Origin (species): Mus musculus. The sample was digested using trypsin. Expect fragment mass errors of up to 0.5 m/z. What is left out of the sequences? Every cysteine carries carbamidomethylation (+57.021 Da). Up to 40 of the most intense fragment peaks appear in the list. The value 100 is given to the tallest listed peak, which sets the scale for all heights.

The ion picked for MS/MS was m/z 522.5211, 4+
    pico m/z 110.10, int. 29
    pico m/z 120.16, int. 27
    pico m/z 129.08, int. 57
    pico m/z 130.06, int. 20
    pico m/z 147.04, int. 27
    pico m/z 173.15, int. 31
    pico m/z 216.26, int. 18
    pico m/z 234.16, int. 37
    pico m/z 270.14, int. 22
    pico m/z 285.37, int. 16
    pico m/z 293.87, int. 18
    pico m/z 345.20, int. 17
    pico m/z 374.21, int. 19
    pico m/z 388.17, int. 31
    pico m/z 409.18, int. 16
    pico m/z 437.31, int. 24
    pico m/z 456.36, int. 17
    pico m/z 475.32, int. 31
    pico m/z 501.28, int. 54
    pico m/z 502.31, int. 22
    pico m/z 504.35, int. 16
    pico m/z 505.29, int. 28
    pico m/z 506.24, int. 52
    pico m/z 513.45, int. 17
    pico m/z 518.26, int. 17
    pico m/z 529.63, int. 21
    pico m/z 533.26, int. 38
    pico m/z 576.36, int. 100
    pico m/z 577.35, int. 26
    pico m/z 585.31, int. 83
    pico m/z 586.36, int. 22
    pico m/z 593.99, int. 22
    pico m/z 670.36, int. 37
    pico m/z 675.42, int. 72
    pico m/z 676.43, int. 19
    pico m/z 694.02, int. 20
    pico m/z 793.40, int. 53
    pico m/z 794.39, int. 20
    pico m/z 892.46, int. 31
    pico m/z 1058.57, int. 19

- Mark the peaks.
  129.08 [y1-H2O]; 501.28 [b4]; 506.24 [b9-H2O(2+)]; 533.26 [y5]; 670.36 [y6]; 234.16 [y2]; 388.17 [b3]; 110.10 [Imm-H]; 147.04 [y1]; 593.99 [y10(2+)]; 502.31 [b4 iso1]; 529.63 [y9(2+) or y14(3+)]; 694.02 [y12(2+)]; 1058.57 [y9]; 345.20 [y3-H2O]; 518.26 [precursor-H2O(4+)]

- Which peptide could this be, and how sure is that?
  - CKVLISSLQDCLHGIESK (confidence 0.99)